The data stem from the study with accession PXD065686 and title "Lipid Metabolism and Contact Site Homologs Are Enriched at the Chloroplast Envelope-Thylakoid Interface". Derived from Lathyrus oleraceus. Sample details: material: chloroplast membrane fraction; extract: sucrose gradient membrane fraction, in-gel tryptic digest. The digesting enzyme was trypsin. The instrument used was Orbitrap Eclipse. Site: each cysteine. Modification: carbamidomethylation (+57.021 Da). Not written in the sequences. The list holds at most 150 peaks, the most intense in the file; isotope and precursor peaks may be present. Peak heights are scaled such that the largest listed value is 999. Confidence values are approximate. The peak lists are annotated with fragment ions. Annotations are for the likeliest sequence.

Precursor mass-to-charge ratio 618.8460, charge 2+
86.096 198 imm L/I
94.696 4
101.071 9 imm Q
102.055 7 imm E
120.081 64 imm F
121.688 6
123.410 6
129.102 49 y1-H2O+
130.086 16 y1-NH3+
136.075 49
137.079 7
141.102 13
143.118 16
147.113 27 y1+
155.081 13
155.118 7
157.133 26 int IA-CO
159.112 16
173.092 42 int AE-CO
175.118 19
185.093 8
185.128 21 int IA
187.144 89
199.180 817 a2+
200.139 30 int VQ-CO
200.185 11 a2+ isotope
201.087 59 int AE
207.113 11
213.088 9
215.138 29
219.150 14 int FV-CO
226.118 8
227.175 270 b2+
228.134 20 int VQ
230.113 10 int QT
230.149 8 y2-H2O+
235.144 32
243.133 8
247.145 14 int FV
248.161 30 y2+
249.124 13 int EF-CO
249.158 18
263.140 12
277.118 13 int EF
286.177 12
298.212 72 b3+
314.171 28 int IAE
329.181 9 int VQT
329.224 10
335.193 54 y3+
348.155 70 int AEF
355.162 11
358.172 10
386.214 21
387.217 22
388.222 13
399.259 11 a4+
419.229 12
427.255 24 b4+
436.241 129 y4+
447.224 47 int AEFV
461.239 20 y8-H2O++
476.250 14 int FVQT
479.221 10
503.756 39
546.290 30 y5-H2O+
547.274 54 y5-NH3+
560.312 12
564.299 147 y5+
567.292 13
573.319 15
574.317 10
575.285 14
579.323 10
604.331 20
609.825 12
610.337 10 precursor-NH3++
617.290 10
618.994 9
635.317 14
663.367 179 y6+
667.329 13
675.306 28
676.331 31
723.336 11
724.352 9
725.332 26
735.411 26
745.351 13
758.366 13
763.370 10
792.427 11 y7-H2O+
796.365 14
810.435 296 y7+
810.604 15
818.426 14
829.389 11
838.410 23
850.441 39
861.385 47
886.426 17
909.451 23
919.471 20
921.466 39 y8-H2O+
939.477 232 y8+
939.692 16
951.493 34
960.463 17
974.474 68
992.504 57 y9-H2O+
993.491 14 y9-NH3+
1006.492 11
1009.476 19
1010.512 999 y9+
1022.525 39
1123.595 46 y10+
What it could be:
1) LIAEFVQTSTK (99%)
Calculated mass: 1235.6762 Da
Mass error: +1.0 ppm
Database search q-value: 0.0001
Protein match: AB hydrolase-1 domain-containing protein (KIW84_073448, A0A9D4VQZ8)
Protein positions: 314-324
Order taken from the database: none